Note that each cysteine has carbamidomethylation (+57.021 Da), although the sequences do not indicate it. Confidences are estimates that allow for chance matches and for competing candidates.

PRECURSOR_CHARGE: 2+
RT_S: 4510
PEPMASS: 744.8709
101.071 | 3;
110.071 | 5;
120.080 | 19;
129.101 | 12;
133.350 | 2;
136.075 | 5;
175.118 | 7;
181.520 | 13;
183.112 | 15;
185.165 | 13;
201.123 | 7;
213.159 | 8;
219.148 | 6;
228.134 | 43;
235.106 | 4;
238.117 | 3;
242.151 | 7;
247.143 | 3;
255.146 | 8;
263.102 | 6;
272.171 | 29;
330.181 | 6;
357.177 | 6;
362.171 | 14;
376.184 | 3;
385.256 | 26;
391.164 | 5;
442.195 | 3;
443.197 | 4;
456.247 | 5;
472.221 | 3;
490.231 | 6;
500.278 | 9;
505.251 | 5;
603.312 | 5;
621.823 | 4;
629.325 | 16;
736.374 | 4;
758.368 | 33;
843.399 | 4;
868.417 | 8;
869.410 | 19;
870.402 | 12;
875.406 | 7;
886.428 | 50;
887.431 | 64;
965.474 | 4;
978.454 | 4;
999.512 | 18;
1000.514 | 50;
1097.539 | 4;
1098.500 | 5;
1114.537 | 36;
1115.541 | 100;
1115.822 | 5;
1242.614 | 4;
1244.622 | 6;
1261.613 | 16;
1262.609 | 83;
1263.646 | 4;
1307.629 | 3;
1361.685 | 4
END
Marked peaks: a2 = 101.071 | imm F = 120.080 | y1 = 175.118 | int(VF-CO) = 219.148 | b3 = 228.134 | int(FD-CO) = 235.106 | int(IQ) = 242.151 | int(VF) = 247.143 | y2-NH3 = 255.146 | int(FD) = 263.102 | y2 = 272.171 | int(DIQ) = 357.177 | int(VFD) = 362.171 | int(FDI) = 376.184 | y3 = 385.256 | b5-H2O = 472.221 | b5 = 490.231 | y4 = 500.278 | b6 = 603.312 | y5 = 629.325 | y6 = 758.368 | b8-NH3 = 843.399 | y7-H2O = 868.417 | y7-NH3 = 869.410 | y7 = 886.428 | y8 = 999.512 | y9 = 1114.537 | y10 = 1261.613
Call: GAVFDIQEEDLPR - secure
Modifications: none
Precursor mass error: +1.1 ppm
Matched intensity: 46%
Protein match: DEAD/DEAH box helicase domain-containing protein (TGME49_309570, A0A125YHN4)
Location: 667-679
Protein's organism: Toxoplasma gondii
Residues whose order the peaks leave open: G1-V3

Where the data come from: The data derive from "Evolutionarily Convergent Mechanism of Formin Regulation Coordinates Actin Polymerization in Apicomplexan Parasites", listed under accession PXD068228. organism=Toxoplasma gondii ME49. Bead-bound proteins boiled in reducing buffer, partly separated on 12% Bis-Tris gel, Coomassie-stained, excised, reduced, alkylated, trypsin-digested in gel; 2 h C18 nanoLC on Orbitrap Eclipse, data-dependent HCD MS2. Experimental condition: strain: ME49; extract: in-gel tryptic digest. The digesting enzyme was trypsin. These spectra were measured on Orbitrap Eclipse.